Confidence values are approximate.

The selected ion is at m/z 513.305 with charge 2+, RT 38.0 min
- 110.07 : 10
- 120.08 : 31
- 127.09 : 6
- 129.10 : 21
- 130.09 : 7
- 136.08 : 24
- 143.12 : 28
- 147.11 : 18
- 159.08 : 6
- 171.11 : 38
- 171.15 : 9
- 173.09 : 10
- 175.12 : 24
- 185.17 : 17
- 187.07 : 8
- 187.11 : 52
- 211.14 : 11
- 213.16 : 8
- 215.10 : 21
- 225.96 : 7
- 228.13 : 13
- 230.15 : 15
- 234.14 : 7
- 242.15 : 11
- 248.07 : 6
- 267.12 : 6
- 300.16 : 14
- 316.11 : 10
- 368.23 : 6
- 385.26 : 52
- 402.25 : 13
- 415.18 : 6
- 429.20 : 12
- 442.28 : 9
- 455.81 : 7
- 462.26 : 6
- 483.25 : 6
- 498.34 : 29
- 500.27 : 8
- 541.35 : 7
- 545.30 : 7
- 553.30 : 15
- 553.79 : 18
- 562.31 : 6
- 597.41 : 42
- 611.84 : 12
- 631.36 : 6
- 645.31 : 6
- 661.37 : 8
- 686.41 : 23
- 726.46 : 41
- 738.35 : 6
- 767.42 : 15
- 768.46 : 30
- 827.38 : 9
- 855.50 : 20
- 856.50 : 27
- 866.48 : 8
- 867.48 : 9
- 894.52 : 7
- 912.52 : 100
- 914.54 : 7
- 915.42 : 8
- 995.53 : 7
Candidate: IGEEVIPLR (high)
PTMs: none | Calculated monoisotopic mass: 1024.5917 Da | Intensity explained: 41% | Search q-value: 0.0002 | Order not shown by the fragments: P7-L8
Peak identities:
- y1, 175.12
- y3, 385.26
- y4, 498.34
- y5, 597.41
- y6, 726.46
- y7, 855.50
- y8, 912.52
- b2, 171.11
- b3, 300.16
- b4, 429.20
- y3-NH3, 368.23
- y8-H2O, 894.52
- a2, 143.12
- internal GEE, 316.11
- internal GEEV, 415.18

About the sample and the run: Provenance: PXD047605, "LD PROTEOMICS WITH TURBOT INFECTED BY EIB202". The sample was obtained from Scophthalmus maximus. Sample details: material: liver lipid droplets; time: 48 hours post-injection; treatment: PBS injection (control). The digest was prepared with trypsin. MS2 spectra: HCD, acquired on Q Exactive HF.